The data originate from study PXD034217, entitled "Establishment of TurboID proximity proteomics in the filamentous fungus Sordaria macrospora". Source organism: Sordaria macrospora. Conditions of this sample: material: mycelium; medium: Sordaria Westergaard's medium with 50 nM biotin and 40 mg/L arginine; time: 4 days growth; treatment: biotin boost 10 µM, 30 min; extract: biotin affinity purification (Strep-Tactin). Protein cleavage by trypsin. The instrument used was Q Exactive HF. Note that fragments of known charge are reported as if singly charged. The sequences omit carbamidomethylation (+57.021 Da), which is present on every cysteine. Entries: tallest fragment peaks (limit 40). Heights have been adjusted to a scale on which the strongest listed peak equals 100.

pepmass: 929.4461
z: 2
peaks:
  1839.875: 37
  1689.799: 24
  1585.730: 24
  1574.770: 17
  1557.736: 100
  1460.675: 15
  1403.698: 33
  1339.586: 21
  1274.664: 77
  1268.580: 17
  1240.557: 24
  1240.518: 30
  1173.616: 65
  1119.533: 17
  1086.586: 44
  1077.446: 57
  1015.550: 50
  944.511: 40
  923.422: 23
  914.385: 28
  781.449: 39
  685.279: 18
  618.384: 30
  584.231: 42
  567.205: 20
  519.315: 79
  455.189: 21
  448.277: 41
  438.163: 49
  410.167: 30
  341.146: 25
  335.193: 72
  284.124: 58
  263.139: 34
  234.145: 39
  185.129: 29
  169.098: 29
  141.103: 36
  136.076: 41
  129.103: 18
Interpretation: PADGNETSAAYYVALTSK
Est. probability: 99%
Other candidates: -
PTMs: none | Calculated mass: 1856.8792 Da | Precursor mass error: -0.8 ppm | Protein: Transketolase (SMACR_04018, A0A8S8ZPE7) | Neutral mass: 1856.878 Da | Stretches of unproven order: P1-A2, S17-K18
Peak identities: 129.10: y1-H2O | 136.08: immonium Y | 141.10: a2 | 169.10: b2 | 185.13: internal-AL | 234.15: y2 | 263.14: internal-YV | 284.12: b3 | 335.19: y3 | 341.15: b4 | 438.16: b5-NH3 | 448.28: y4 | 455.19: b5 | 519.32: y5 | 567.21: b6-NH3 | 584.23: b6 | 618.38: y6 | 685.28: b7 | 781.45: y7 | 914.39: b10 | 944.51: y8 | 1015.55: y9 | 1077.45: b11 | 1086.59: y10 | 1173.62: y11 | 1240.52: b12 | 1274.66: y12 | 1339.59: b13 | 1403.70: y13 | 1557.74: y15-NH3 | 1574.77: y15 | 1689.80: y16